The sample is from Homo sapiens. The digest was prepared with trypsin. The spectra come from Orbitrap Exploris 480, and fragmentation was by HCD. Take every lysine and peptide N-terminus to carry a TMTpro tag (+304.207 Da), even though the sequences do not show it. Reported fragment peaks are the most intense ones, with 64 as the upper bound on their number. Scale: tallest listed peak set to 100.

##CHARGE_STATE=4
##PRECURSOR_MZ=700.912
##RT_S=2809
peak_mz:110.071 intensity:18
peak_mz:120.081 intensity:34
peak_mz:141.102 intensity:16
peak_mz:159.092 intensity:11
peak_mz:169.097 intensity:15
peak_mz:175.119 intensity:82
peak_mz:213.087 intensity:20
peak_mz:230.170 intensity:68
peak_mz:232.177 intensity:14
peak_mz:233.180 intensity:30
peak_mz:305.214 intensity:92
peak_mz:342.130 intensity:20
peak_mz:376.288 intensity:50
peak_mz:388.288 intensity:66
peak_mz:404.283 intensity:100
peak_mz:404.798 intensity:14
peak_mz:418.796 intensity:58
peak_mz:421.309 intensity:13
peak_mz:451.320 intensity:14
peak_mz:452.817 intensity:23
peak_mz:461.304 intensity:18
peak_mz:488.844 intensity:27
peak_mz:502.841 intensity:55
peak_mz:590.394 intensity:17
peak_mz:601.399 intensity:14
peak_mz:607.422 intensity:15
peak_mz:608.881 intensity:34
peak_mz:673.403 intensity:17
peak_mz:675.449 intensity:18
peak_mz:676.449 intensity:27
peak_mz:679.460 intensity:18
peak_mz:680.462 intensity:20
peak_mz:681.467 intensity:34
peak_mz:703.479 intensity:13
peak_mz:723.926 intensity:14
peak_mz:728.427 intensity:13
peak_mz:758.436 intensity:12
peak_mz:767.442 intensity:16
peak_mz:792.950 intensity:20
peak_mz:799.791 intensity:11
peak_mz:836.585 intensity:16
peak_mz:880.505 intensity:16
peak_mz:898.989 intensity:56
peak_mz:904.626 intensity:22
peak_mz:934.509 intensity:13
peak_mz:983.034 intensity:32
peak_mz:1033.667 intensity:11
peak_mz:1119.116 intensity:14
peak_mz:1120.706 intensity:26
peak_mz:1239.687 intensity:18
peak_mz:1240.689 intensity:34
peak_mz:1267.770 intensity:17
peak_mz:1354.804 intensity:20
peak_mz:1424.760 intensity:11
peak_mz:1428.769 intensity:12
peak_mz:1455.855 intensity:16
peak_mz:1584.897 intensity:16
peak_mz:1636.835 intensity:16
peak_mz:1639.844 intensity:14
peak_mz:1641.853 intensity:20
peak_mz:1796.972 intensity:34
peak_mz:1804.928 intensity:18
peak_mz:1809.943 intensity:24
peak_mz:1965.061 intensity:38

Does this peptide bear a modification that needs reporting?
No, nothing to report.

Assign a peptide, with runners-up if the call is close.
VKPAPDETSFSEALLKR
Match probability: 99%

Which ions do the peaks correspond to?
* 120.081 = imm F
* 141.102 = int. PA-CO
* 169.097 = int. PA
* 175.119 = y(1)
* 213.087 = int. PD
* 305.214 = tag ion
* 342.130 = int. PDE
* 376.288 = a(1)
* 404.283 = b(1)
* 418.796 = b(2)²⁺
* 452.817 = y(5)²⁺
* 502.841 = b(4)²⁺
* 590.394 = y(2)-NH3
* 601.399 = int. KPA
* 607.422 = y(2)
* 608.881 = b(6)²⁺
* 673.403 = b(7)²⁺
* 703.479 = y(3)-NH3
* 723.926 = b(8)²⁺
* 728.427 = y(10)²⁺
* 758.436 = b(9)-H2O²⁺
* 767.442 = b(9)²⁺
* 792.950 = y(11)²⁺
* 799.791 = y(16)³⁺
* 836.585 = b(2)
* 898.989 = y(13)²⁺
* 904.626 = y(5)
* 934.509 = y(14)²⁺
* 983.034 = y(15)²⁺
* 1033.667 = y(6)
* 1120.706 = y(7)
* 1267.770 = y(8)
* 1354.804 = y(9)
* 1455.855 = y(10)
* 1584.897 = y(11)
* 1796.972 = y(13)
* 1965.061 = y(15)

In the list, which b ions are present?
b1, b2, b4, b6, b7, b8 and b9.

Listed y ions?
y1, y2, y5, y6, y7, y8, y9, y10, y11, y13, y14, y15 and y16.

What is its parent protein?
Interleukin enhancer-binding factor 2 (ILF2, Q12905), residues 44 to 60.

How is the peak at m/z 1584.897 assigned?
The signal at m/z 1584.897 is annotated y(11): the last 11 residues (ETSFSEALLKR), charge 1+.